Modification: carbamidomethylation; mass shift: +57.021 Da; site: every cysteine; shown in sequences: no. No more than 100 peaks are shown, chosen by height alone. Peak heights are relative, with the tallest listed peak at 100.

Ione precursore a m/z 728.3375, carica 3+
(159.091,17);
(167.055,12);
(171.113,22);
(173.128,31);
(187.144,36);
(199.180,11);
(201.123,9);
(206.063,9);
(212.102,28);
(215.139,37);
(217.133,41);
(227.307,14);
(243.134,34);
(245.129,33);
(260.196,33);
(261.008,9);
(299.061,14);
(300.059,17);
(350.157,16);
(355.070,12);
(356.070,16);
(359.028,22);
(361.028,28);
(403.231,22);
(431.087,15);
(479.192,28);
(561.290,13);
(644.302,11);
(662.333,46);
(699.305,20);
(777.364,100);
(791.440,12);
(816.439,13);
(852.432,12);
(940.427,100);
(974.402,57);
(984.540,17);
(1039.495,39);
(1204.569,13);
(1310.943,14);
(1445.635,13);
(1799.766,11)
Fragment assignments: 260.196 is y2, 561.290 is y5, 662.333 is y6, 777.364 is y7, 940.427 is y8, 1039.495 is y9, 171.113 is b2
Proposed peptide: AVPFPNNEQM[Oxidation]VYDTGEDLK [0.90]
Mods: oxidation on M10
Mass error: +0.8 ppm
Intensity explained: 33%
Backbone bonds with an ion: 7 of 18
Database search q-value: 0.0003
Residues whose order the peaks leave open: A1-V2, P3-M10, G15-D17, L18-K19

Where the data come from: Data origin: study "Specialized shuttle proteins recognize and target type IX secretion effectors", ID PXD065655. This one is from Flavobacterium johnsoniae. The sample: strain: CJ1827 (streptomycin-resistant derivative of ATCC 17061); material: cell lysate; medium: Casitone Yeast Extract (CYE); extract: anti-GFP co-immunoprecipitation after DSSO cross-linking. Enzyme used for proteolysis: trypsin. Mass spectrometer: Q Exactive Plus. Note that fragments of known charge are reported as if singly charged.